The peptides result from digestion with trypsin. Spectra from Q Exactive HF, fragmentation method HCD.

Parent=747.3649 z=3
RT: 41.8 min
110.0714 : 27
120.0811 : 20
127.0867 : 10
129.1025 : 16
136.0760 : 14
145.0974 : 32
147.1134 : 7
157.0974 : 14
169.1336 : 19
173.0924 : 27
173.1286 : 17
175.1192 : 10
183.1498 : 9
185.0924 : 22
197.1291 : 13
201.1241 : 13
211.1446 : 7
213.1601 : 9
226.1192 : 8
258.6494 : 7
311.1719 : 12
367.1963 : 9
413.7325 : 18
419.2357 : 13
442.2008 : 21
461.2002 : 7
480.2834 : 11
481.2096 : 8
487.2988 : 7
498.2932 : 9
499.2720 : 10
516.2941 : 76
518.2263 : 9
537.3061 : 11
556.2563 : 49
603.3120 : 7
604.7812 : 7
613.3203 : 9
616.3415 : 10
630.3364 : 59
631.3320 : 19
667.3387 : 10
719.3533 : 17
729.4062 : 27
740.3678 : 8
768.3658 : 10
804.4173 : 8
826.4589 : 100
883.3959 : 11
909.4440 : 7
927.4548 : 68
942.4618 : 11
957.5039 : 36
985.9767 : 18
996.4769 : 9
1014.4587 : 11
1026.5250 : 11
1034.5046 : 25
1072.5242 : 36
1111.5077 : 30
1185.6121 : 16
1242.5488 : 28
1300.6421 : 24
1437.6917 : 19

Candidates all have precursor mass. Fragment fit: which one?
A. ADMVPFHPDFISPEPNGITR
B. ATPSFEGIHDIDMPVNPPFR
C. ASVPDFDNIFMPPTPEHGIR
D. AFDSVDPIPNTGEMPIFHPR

ATPSFEGIHDIDMPVNPPFR, choice B. b and y ions that find a matching peak: 1 for A, 17 for B, 1 for C and 3 for D.

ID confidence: high, 99%
Marked peaks: H immonium (110.07), F immonium (120.08), a2 (145.10), int. PS-28 (157.10), int. PV-28 (169.13), b2 (173.09), y1 (175.12), int. PS (185.09), int. PV (197.13), y4^2 (258.65), int. PVN (311.17), y7^2 (413.73), y4-17 (499.27), y4 (516.29), int. PSFEG (518.23), y5 (630.34), y12^2 (719.35), y6 (729.41), y7 (826.46), y16^2 (942.46), y8 (957.50), y17^2 (985.98), y18^2 (1034.50), y9 (1072.52), y10 (1185.61), y11 (1300.64), y12 (1437.69)